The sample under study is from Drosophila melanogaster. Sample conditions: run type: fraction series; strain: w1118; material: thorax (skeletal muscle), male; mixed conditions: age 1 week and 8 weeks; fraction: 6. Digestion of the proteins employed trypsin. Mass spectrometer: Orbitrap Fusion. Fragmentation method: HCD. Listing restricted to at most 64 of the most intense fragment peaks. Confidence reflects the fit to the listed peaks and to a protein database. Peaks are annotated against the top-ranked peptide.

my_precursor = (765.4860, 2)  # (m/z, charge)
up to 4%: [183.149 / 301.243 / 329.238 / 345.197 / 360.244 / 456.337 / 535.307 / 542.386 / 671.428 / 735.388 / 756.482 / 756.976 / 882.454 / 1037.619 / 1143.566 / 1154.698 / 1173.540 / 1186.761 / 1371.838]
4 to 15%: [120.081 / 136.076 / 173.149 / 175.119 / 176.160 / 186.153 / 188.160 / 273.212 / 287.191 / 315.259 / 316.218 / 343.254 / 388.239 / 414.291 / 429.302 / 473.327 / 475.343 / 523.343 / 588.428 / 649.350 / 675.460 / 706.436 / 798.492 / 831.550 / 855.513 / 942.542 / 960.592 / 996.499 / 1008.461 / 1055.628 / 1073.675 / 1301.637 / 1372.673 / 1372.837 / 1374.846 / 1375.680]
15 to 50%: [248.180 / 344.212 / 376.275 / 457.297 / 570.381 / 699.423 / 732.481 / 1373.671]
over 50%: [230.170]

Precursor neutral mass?
Result 1528.957 Da; calc: (m/z − 1.00728) × 2.

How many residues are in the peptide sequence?
Peptide length = 10 residues.

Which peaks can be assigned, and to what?
376.28 is y1, 475.34 is y2, 588.43 is y3, 675.46 is y4, 732.48 is y5, 831.55 is y6, 960.59 is y7, 1073.68 is y8, 1186.76 is y9, 344.21 is b1, 457.30 is b2, 570.38 is b3, 699.42 is b4, 798.49 is b5, 855.51 is b6, 942.54 is b7, 1055.63 is b8, 1154.70 is b9, 1037.62 is b8-18, 316.22 is a1, 429.30 is a2, 542.39 is a3, 671.43 is a4, 756.48 is precursor-18^2, 756.98 is precursor-17^2, 230.17 is intact tag

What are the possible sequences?
[TMT6plex]-NLIEVGSLVK[TMT6plex] [confident, 99%]

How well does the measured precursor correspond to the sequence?
m/z (calc) = 765.4870; error = -1.3 ppm.

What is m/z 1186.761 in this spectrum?
The signal at m/z 1186.761 is annotated y9: the last 9 residues (LIEVGSLVK), charge 1+.

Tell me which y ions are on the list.
y1, y2, y3, y4, y5, y6, y7, y8 and y9.